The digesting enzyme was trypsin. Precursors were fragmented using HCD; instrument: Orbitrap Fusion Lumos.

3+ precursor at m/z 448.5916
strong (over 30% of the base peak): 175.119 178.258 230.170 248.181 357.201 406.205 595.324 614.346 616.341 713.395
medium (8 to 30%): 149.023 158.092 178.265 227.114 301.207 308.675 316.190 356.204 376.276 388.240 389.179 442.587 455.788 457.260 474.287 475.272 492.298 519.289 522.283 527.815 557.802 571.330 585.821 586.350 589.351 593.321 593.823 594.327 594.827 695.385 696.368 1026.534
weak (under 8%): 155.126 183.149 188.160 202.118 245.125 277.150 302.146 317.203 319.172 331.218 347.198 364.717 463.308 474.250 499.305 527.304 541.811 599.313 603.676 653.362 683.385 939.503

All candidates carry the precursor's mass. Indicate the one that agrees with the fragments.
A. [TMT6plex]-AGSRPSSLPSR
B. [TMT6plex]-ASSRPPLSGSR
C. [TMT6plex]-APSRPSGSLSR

[TMT6plex]-ASSRPPLSGSR, choice B.

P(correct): 99%
Identified fragments:
713.40 y(7)
230.17 whole tag
616.34 y(6)
614.35 b(4)-NH3
175.12 y(1)
406.21 y(4)
357.20 y(7)++
316.19 b(4)++
388.24 b(2)
158.09 y(1)-NH3
519.29 y(5)
475.27 b(3)
301.21 b(1)
356.20 b(5)-NH3++
1026.53 y(10)-NH3
522.28 y(10)++
457.26 b(3)-H2O
696.37 y(7)-NH3
389.18 y(4)-NH3
695.39 y(7)-H2O
442.59 parent-H2O+++
308.68 y(6)++
319.17 y(3)
245.13 y(2)-NH3
302.15 y(3)-NH3
599.31 y(6)-NH3
541.81 b(9)++
364.72 b(5)++
939.50 y(9)-NH3